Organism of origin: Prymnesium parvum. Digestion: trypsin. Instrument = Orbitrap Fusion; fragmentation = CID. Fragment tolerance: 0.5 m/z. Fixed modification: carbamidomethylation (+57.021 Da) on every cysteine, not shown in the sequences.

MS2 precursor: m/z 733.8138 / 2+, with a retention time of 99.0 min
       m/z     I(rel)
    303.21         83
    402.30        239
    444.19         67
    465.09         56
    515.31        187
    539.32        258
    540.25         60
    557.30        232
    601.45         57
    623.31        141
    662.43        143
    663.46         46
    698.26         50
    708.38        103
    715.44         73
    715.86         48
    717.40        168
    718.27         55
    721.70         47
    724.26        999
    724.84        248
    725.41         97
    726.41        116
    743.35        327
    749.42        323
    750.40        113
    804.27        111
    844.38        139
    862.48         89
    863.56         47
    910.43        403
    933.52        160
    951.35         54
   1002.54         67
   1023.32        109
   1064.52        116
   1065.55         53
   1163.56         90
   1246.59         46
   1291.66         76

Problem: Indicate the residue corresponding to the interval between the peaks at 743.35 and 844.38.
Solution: The separation is 101.03, consistent with threonine (T) at residue mass 101.05.

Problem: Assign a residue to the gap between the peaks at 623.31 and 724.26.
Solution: gap=100.95; residue=threonine (T); residue mass=101.05

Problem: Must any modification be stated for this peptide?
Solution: The answer is no.

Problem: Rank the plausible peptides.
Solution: DNLTLWTSADEDS
Match probability: 99%

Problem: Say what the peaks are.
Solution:
mz,ion
444.19,b4
465.09,y4
539.32,b5-H2O
557.30,b5
623.31,y6
715.44,a6
724.26,y7
724.84,precursor-H2O++
726.41,b6-NH3
743.35,b6
844.38,b7
910.43,y8
1002.54,b9
1023.32,y9
1246.59,b11

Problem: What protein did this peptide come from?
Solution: 14-3-3 domain-containing protein (AB1Y20_000121, A0AB34K6X7), residues 229 to 241.

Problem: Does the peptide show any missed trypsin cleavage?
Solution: No.

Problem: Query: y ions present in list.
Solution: y4, y6, y7, y8 and y9.